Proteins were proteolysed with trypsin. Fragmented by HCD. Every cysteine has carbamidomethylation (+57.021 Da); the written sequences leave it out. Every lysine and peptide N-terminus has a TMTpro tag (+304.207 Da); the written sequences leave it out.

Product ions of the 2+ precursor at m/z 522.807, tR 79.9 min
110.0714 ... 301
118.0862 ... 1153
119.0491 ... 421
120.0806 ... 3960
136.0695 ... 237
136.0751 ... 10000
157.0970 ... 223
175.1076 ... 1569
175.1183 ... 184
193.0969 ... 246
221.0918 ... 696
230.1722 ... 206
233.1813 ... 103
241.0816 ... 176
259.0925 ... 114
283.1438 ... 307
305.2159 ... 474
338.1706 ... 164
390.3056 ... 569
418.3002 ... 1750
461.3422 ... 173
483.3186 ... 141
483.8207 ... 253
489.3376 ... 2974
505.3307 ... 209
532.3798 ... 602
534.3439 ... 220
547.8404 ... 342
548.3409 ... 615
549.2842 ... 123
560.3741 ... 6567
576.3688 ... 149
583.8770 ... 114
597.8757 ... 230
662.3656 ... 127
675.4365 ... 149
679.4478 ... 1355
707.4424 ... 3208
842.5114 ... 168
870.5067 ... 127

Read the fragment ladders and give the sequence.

Precursor m/z 522.807 at 2+ works out to 1043.599 Da neutral mass.

In the y series, reading runs from the C-terminus and begins at water plus a proton (19.018):
y1 118.0862: +99.0684 = V
y2 175.1076: +57.0214 = G
y3 338.1706: +163.0630 = Y
The whole peptide (MH+) lies 706.44 above the last y ion, matching an unread stretch

b-ion series, N-terminus onward, starting at 1.007 (a proton):
b1 418.3002: +417.2929 = L/I with the terminal +304.21
b2 489.3376: +71.0374 = A
b3 560.3741: +71.0365 = A
b4 707.4424: +147.0683 = F
b5 870.5067: +163.0643 = Y
Interval from the last b ion to the full peptide (MH+ less H2O): 156.09 = a gap that could be R, or G + V

Matched peptide: LAAFYGV. Calculated mass: 1043.598 Da. Note that the steps do not separate L from I.

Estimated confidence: 99%
Ions assigned:
y1: 118.0862
immonium F: 120.0806
immonium Y: 136.0751
y2-H2O: 157.0970
y2: 175.1076
internal YG-CO: 193.0969
internal YG: 221.0918
whole tag: 305.2159
y3: 338.1706
a1: 390.3056
b1: 418.3002
a2: 461.3422
b2: 489.3376
a3: 532.3798
b3: 560.3741
a4: 679.4478
b4: 707.4424
a5: 842.5114
b5: 870.5067